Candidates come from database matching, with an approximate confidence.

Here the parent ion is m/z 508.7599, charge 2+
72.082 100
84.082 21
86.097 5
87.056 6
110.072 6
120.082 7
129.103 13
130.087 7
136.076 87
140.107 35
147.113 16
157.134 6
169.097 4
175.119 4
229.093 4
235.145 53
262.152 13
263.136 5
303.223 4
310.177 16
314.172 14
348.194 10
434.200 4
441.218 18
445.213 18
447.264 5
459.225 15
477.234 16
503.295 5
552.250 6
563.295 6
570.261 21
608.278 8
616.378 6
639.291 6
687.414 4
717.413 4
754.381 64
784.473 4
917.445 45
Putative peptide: VYK(+56.03)EMYK
Confidence in the match: 0.90
Other possibilities: none found
Modified residues: propionylation on K3; Formula: C48H73N9O13S; Theoretical neutral mass: 1015.5049 Da; Mass error: +0.4 ppm; Bond coverage: 6 of 6; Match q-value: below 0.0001
Peak identities:
72.082 100 imm. V
84.082 21 imm. K-NH3
86.097 5 unassigned
87.056 6 unassigned
110.072 6 unassigned
120.082 7 unassigned
129.103 13 y1-H2O+
130.087 7 y1-NH3+
136.076 87 imm. Y
140.107 35 unassigned
147.113 16 y1+
157.134 6 unassigned
169.097 4 unassigned
175.119 4 unassigned
229.093 4 unassigned
235.145 53 a2+
262.152 13 unassigned
263.136 5 b2+
303.223 4 unassigned
310.177 16 y2+
314.172 14 int K(+56.03)E
348.194 10 int YK(+56.03)
434.200 4 unassigned
441.218 18 y3+
445.213 18 int K(+56.03)EM
447.264 5 b3+
459.225 15 y6++
477.234 16 int YK(+56.03)E
503.295 5 unassigned
552.250 6 y4-H2O+
563.295 6 unassigned
570.261 21 y4+
608.278 8 int YK(+56.03)EM
616.378 6 unassigned
639.291 6 unassigned
687.414 4 unassigned
717.413 4 unassigned
754.381 64 y5+
784.473 4 unassigned
917.445 45 y6+

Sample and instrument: The sample is from Homo sapiens. Sample details: strain: U2OS; material: cells (histone gel bands from total extract). Proteolytic enzyme: trypsin. Acquisition details: instrument Q Exactive HF, fragmentation HCD.